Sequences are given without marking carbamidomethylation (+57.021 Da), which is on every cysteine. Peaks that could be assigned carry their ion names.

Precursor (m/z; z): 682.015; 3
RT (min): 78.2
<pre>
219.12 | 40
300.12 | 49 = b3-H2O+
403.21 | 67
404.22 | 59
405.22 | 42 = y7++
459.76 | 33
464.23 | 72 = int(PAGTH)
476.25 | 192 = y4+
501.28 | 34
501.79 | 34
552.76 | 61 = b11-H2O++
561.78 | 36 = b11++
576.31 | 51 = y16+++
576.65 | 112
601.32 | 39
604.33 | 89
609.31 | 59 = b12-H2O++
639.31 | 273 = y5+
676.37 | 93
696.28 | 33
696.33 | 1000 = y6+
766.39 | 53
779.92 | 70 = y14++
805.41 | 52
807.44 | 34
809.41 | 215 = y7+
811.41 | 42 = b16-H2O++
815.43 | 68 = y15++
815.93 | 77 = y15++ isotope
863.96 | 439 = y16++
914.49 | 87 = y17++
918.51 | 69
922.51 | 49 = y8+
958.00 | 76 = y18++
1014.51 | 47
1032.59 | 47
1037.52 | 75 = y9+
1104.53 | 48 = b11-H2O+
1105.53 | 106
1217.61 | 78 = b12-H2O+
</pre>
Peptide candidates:
1. ESTPAGTHLLDLIGYATER, 0.99
PTMs: none
Calculated mass: 2043.0273 Da
Bond coverage: 11 of 18
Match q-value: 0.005
Observed mass: 2043.023 Da
Order not fixed by the main ion series: G6-L10, A16-R19

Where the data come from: Organism: Adineta vaga. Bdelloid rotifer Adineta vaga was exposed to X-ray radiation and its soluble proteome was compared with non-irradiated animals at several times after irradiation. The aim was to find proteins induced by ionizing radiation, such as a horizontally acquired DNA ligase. The sample: material: whole animal soluble protein extract. The protein sample was treated with trypsin for digestion. Instrument = timsTOF Pro.